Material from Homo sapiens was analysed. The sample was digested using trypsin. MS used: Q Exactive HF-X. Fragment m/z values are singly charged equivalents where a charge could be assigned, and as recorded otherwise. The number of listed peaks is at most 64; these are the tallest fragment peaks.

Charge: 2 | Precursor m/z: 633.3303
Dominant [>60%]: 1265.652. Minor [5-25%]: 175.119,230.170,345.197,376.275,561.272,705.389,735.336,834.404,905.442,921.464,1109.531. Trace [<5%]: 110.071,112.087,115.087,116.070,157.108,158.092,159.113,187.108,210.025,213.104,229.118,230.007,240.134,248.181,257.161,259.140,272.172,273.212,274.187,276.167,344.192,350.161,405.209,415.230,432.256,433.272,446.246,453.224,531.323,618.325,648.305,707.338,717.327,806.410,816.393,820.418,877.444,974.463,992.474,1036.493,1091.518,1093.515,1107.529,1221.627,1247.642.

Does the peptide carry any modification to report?
The answer is yes: a TMT 6/10/11-plex tag on the N-terminus.

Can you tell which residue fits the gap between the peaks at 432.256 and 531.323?
The gap comes to 99.067. The residue that fits is valine (V), residue mass 99.068.

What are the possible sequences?
  (tmt)-DTDSSVASVR (confident)

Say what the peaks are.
{"112.087": "R-NH3 immonium", "157.108": "y1-H2O", "158.092": "y1-NH3", "175.119": "y1", "230.170": "intact tag", "257.161": "y2-NH3", "274.187": "y2", "344.192": "y3-NH3", "345.197": "b1", "415.230": "y4-NH3", "432.256": "y4", "446.246": "b2", "531.323": "y5", "561.272": "b3", "648.305": "b4", "705.389": "y7", "707.338": "a5", "717.327": "b5-H2O", "735.336": "b5", "806.410": "a6", "816.393": "b6-H2O", "820.418": "y8", "834.404": "b6", "877.444": "a7", "905.442": "b7", "921.464": "y9", "974.463": "b8-H2O", "992.474": "b8", "1265.652": "prec"}

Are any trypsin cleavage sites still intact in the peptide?
None.